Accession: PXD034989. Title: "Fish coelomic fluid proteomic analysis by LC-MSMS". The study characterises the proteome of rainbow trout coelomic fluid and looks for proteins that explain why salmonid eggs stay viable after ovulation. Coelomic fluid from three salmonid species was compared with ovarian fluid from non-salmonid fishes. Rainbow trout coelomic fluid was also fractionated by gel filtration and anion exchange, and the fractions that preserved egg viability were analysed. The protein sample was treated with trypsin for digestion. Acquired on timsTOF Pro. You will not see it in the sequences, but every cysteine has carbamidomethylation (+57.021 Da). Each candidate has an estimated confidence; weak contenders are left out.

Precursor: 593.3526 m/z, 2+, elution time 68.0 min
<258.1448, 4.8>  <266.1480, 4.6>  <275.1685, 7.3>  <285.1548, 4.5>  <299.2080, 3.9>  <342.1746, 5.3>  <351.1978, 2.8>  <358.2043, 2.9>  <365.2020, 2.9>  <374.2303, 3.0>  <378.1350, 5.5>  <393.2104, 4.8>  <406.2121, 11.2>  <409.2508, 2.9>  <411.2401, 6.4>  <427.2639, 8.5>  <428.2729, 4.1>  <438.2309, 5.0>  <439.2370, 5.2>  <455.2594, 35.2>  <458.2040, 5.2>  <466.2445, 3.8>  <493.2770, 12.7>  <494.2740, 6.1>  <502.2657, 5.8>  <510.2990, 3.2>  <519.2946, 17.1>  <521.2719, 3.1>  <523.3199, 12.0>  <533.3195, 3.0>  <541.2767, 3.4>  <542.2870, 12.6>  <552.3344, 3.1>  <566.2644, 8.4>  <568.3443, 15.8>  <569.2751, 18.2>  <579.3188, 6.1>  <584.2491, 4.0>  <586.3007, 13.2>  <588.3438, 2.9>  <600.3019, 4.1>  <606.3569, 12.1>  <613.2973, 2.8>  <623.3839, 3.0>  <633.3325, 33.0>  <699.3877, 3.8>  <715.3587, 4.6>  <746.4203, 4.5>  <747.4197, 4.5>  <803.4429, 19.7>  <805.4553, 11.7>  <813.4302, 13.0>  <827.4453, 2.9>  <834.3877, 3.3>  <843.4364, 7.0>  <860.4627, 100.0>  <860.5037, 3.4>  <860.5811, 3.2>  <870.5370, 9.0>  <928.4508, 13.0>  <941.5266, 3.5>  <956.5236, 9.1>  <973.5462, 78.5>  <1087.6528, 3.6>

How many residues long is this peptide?
Its length is 11 residues.

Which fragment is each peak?
mz,ion
258.1448,y2-NH3
275.1685,y2
285.1548,GLN internal
342.1746,GGLN internal
365.2020,y6-NH3++
406.2121,y3
502.2657,y4-NH3
519.2946,y4
633.3325,y5
746.4203,y6
803.4429,y7
843.4364,y8-NH3
860.4627,y8
956.5236,y9-NH3
973.5462,y9

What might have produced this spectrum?
- VILGGLNLMQK (confidence 99%)

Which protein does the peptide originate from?
trypsin (A0A8C2FK43, Cyprinus carpio), residues 436 to 446 (shared; other genes: 10).

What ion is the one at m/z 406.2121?
Ion y3 is the peak at m/z 406.2121: the last 3 residues (MQK), charge 1+.

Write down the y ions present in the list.
y2, y3, y4, y5, y6, y7, y8 and y9.